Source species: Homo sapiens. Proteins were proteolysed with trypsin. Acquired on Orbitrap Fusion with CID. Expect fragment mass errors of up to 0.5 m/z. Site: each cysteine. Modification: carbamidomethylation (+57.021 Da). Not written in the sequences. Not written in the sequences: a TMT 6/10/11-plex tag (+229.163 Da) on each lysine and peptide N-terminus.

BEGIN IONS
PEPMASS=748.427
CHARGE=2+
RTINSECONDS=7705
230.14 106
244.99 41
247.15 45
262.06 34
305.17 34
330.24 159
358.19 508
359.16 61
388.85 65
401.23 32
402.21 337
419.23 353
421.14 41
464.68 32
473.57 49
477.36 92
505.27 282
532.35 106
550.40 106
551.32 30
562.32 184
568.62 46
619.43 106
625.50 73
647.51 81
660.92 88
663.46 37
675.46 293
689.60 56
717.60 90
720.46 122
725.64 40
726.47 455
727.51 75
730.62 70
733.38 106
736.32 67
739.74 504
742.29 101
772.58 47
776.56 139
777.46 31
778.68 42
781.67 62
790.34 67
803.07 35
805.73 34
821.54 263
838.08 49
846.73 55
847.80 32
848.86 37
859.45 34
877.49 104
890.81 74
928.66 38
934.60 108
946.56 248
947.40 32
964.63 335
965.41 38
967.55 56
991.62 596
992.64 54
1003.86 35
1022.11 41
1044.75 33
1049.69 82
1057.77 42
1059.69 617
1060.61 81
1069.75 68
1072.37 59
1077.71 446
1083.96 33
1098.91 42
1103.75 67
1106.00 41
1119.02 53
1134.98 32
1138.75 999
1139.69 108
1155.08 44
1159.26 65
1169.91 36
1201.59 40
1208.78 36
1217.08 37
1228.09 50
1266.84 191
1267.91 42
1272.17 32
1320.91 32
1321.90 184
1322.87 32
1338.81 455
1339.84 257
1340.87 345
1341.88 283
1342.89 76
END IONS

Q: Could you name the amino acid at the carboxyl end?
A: R (arginine).

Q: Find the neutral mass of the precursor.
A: 1494.839 Da, i.e. (m/z − 1.00728) × 2.

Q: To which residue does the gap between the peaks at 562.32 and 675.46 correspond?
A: The separation is 113.14, consistent with leucine or isoleucine (L/I) at residue mass 113.08.

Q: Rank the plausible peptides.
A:
  QFGLTTSIPFR 99%

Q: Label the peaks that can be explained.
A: 1138.75 is y10, 1059.69 is b8-H2O, 991.62 is y9, 358.19 is b1, 739.74 is precursor-H2O²⁺, 1077.71 is b8, 419.23 is y3, 964.63 is b7, 675.46 is b4, 505.27 is b2, 821.54 is y7, 946.56 is b7-H2O, 562.32 is b3, 1321.90 is b10, 330.24 is a1, 776.56 is b5, 720.46 is y6, 934.60 is y8, 1139.69 is y10 13C, 619.43 is y5, 532.35 is y4, 877.49 is b6, 477.36 is a2, 1049.69 is a8, 647.51 is a4, 359.16 is b1 13C, 992.64 is y9 13C, 859.45 is b6-H2O, 947.40 is b7-H2O 13C, 1322.87 is b10 13C, 777.46 is b5 13C

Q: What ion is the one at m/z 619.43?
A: The m/z 619.43 peak is y5, meaning the last 5 residues (SIPFR), charge 1+.

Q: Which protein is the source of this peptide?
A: Laminin subunit alpha-2 (LAMA2, P24043), residues 3075 to 3085.

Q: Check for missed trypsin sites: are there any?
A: No missed cleavages.

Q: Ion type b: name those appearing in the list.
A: b1, b2, b3, b4, b5, b6, b7, b8 and b10.